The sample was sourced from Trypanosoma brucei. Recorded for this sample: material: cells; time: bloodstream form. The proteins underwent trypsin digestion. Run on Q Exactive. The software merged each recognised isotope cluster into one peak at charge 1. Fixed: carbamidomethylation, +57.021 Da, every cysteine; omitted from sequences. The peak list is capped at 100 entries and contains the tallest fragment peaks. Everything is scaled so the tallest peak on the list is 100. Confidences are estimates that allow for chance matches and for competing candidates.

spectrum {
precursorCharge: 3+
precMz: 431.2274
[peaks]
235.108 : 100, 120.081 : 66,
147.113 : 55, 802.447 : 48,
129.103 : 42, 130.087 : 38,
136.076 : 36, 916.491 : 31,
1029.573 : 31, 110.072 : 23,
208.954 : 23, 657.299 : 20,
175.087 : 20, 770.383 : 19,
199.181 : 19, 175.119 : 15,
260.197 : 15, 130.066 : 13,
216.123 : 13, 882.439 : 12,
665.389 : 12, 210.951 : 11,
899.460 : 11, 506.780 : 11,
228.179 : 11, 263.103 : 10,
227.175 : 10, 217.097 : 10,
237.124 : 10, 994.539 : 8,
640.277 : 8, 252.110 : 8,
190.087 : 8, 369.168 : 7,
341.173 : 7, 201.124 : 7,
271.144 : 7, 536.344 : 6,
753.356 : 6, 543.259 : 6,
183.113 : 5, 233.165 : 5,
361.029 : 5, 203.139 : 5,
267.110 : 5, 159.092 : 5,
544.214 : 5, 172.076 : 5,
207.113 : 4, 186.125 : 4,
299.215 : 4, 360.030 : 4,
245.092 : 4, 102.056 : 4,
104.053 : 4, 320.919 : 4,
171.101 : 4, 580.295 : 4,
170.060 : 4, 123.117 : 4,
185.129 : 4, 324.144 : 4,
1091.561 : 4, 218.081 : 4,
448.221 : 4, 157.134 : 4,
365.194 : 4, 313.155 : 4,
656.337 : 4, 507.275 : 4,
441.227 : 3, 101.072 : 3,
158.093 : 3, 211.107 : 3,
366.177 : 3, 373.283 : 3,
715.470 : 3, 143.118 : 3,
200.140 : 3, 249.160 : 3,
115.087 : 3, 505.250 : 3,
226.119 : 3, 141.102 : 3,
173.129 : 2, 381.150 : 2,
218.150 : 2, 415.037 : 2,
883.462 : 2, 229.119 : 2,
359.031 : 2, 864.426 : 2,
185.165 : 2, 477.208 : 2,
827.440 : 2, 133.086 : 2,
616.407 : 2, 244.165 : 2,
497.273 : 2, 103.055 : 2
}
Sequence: DFLNHEYLIK (99%)
Mods: none
Molecular formula: C61H90N14O17
Calculated mass: 1290.6608 Da
Precursor mass error: -0.4 ppm
Share of listed intensity explained: 60%
Cleavages seen: 8 of 9
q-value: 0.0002
Source protein: Uncharacterized protein (Tb08.11J15.490, Q57YM4)
Protein positions: 16-25
Species: Trypanosoma brucei
Precursor neutral mass: 1290.660 Da
Stretches of unproven order: D1-F2
Peak labels:
ion	m/z
Imm-E	102.056
Imm-H	110.072
Imm-F	120.081
y1-H2O	129.103
y1-NH3	130.087
Imm-Y	136.076
y1	147.113
internal-LI-CO	199.181
internal-LI	227.175
a2	235.108
b2-H2O	245.092
internal-NH	252.110
y2	260.197
b2	263.103
internal-HE	267.110
internal-LNH	365.194
y3	373.283
internal-NHE	381.150
y8-NH3++	506.780
y4	536.344
internal-HEYL	543.259
internal-NHEY	544.214
y5	665.389
y6	802.447
y7-NH3	899.460
y7	916.491
y8	1029.573